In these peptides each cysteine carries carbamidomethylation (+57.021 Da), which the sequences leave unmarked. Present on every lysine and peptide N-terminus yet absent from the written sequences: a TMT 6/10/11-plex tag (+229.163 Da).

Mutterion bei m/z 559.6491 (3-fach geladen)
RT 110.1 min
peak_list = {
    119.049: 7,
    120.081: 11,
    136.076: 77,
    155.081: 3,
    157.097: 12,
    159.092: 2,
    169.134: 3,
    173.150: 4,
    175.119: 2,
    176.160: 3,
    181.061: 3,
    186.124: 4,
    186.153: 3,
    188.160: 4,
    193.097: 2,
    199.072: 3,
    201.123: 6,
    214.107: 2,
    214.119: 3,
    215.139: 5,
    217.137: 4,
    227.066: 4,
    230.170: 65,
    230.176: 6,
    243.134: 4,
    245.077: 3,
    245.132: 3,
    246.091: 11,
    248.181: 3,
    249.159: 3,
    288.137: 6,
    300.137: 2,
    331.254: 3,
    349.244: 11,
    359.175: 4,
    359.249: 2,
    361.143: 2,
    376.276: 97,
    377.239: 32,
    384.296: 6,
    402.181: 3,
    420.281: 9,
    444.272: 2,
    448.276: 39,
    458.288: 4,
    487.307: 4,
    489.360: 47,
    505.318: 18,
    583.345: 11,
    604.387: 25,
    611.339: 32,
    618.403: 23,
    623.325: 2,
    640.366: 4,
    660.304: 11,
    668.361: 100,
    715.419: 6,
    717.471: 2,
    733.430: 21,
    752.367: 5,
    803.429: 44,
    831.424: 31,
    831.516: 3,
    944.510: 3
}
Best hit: FAYGYIEDLK
ID confidence: secure
Modified residues: only the fixed ones
Chemical formula: C75[13C]8H123N13[15N]2O21
Error: +1.6 ppm
Bond coverage: 9 of 9
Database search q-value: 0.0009
Protein's organism: Homo sapiens
Observed mass: 1675.925 Da
Residues whose order the peaks leave open: none
Ion assignments:
| m/z | ion |
|---|---|
| 376.276 | y1 |
| 489.360 | y2 |
| 604.387 | y3 |
| 733.430 | y4 |
| 377.239 | b1 |
| 448.276 | b2 |
| 611.339 | b3 |
| 668.361 | b4 |
| 831.424 | b5 |
| 944.510 | b6 |
| 359.249 | y1-NH3 |
| 715.419 | y4-H2O |
| 349.244 | a1 |
| 420.281 | a2 |
| 583.345 | a3 |
| 640.366 | a4 |
| 803.429 | a5 |
| 215.139 | internal-IE-CO |
| 227.066 | internal-ED-H2O |
| 243.134 | internal-IE |
| 245.077 | internal-ED |
| 120.081 | immonium F |
| 136.076 | immonium Y |
| 230.170 | whole tag |

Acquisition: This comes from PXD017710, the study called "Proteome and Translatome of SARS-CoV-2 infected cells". Source species: Homo sapiens. Conditions of this sample: run type: fraction series; material: cells; fraction: 4. The protein sample was treated with trypsin for digestion. Instrument = Q Exactive HF; fragmentation = HCD.